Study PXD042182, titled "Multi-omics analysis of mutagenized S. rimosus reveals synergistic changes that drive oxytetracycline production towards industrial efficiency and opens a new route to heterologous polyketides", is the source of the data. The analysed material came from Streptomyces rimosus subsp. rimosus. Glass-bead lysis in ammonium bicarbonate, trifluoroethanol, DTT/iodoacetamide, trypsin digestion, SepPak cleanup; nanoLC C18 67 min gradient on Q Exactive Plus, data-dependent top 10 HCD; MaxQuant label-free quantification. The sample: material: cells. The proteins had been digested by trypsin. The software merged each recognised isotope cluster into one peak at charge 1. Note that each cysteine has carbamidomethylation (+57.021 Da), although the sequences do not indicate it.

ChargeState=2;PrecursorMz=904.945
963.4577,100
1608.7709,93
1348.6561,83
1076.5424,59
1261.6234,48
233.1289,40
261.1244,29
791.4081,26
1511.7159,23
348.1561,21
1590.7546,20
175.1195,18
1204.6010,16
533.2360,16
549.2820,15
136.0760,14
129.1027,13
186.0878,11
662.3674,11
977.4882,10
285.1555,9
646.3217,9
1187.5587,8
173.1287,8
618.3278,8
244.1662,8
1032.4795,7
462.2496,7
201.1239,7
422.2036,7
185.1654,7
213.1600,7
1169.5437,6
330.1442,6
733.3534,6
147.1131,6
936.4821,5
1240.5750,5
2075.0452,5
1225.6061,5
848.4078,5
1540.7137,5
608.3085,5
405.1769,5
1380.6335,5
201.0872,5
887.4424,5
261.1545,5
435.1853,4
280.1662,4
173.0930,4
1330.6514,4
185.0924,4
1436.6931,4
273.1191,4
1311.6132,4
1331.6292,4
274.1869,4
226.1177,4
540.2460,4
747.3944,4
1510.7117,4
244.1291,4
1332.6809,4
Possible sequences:
1. LSPYSGQLGDELSGMVR, probability 0.99
Mods: none | Molecular formula: C77H125N21O27S | Matched intensity: 80% | Bonds covered: 14 of 16 | Measured neutral mass: 1807.875 Da | Stretches of unproven order: G9-D10, G14-M15
Assigned peaks: 963.4577 y9 | 1608.7709 y15 | 1348.6561 y13 | 1076.5424 y10 | 1261.6234 y12 | 233.1289 internal-PY-28 | 261.1244 internal-PY | 791.4081 y7 | 1511.7159 y14 | 348.1561 internal-SPY | 1590.7546 y15-18 | 175.1195 y1 | 1204.6010 y11 | 533.2360 internal-PYSGQ | 549.2820 y5 | 136.0760 imm. Y | 186.0878 internal-GQ | 662.3674 y6 | 646.3217 internal-PYSGQL | 173.1287 a2 | 462.2496 y4 | 201.1239 b2 | 330.1442 internal-SPY-18 | 733.3534 b7 | 848.4078 y16(2+) | 405.1769 internal-PYSG | 435.1853 internal-SPYS | 280.1662 b3-18 | 1330.6514 y13-18 | 185.0924 internal-SP | 273.1191 internal-SGQ | 1331.6292 y13-17 | 274.1869 y2